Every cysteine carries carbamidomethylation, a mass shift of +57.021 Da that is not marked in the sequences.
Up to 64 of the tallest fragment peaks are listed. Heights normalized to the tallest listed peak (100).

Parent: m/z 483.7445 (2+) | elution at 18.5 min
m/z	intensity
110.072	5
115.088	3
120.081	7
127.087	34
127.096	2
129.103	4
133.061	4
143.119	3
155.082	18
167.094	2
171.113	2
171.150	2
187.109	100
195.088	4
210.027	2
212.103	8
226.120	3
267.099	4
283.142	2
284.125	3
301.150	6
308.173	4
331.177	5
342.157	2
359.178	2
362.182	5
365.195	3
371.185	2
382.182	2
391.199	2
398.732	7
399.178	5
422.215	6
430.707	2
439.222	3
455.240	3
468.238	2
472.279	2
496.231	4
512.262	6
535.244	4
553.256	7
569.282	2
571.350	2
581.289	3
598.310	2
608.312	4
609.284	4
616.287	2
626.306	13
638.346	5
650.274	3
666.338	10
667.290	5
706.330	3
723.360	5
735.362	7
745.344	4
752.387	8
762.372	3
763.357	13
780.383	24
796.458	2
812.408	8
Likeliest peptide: GPGFGHINPA (prob. 0.99)
PTMs: none
Calculated monoisotopic mass: 965.4719 Da
Mass error: +2.6 ppm
Matched intensity: 74%
Protein's organism: Mus musculus
Ions assigned: y2 (187.109) | a2 (127.087) | b8 (780.383) | b2 (155.082) | b8-NH3 (763.357) | b7 (666.338) | b3 (212.103) | y8 (812.408) | a8 (752.387) | imm(F) (120.081) | b6 (553.256) | internal GHIN (422.215) | y3 (301.150) | a4 (331.177) | a7 (638.346) | imm(H) (110.072) | internal GFGH (399.178) | y6 (608.312) | internal GHI (308.173) | internal GH (195.088) | internal PGFGH (496.231) | b6-H2O (535.244) | b8-H2O (762.372) | b9++ (439.222) | y3-NH3 (284.125) | y9++ (455.240) | internal HIN (365.195) | internal GH-CO (167.094) | b9-NH3++ (430.707) | b4 (359.178) | internal FGH (342.157) | y3-H2O (283.142) | b8-NH3++ (382.182)

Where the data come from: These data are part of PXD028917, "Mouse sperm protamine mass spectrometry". Origin (species): Mus musculus. The sample: material: sperm; extract: acid-extracted protein, gel band of protamine 1 and 2. Digestion protease: trypsin. The mass spectrometer used for acquisition was Q Exactive.